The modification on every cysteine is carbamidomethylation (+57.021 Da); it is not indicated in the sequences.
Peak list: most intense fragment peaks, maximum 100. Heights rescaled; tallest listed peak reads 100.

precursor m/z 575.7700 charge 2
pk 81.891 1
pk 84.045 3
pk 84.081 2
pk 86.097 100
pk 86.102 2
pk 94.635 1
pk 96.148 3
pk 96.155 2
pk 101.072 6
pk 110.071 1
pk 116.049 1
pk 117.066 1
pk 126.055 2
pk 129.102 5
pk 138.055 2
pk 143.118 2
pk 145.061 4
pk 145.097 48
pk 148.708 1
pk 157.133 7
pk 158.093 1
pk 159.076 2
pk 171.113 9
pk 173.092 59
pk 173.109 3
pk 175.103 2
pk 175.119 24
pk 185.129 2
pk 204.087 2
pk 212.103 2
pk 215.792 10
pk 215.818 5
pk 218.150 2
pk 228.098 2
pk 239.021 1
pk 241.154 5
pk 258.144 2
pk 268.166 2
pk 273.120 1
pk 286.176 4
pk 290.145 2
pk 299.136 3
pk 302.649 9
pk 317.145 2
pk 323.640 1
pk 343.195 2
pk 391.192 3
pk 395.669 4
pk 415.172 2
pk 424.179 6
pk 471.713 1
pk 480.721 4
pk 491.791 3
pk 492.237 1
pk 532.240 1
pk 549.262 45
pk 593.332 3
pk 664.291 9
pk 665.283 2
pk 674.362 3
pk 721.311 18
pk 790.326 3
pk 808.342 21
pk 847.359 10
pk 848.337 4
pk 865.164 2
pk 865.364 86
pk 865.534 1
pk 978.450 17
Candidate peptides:
1) TAIGSGDGTTDR: 99%
Modified residues: none
Bond coverage: 10 of 11
Protein's organism: Echinococcus multilocularis
Order taken from the database: T1-A2
Annotation: L/I immonium = 86.097 | int. GS-CO = 117.066 | int. IG-CO = 143.118 | int. GS = 145.061 | a2 = 145.097 | int. AI-CO = 157.133 | y1-NH3 = 158.093 | int. GT = 159.076 | int. IG = 171.113 | b2 = 173.092 | y1 = 175.119 | int. AI = 185.129 | int. IGS = 258.144 | b3-H2O = 268.166 | y2-NH3 = 273.120 | b3 = 286.176 | y2 = 290.145 | y6-H2O++ = 323.640 | b4 = 343.195 | y3 = 391.192 | y8-H2O++ = 395.669 | y9-H2O++ = 424.179 | y10-H2O++ = 480.721 | y4 = 492.237 | y5-NH3 = 532.240 | y5 = 549.262 | y6 = 664.291 | y7 = 721.311 | y8-H2O = 790.326 | y8 = 808.342 | y9-H2O = 847.359 | y9-NH3 = 848.337 | y9 = 865.364 | y10 = 978.450

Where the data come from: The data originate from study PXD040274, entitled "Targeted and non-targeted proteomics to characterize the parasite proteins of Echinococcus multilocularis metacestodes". Species: Echinococcus multilocularis. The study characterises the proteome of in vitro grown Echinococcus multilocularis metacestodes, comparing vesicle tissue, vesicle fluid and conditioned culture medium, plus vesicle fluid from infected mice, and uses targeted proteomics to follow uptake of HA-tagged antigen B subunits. Sample conditions: material: metacestode vesicle tissue; method: nanoLC C18, Q Exactive, data-dependent label-free. Digestion enzyme: trypsin. MS2 fragmentation method: HCD.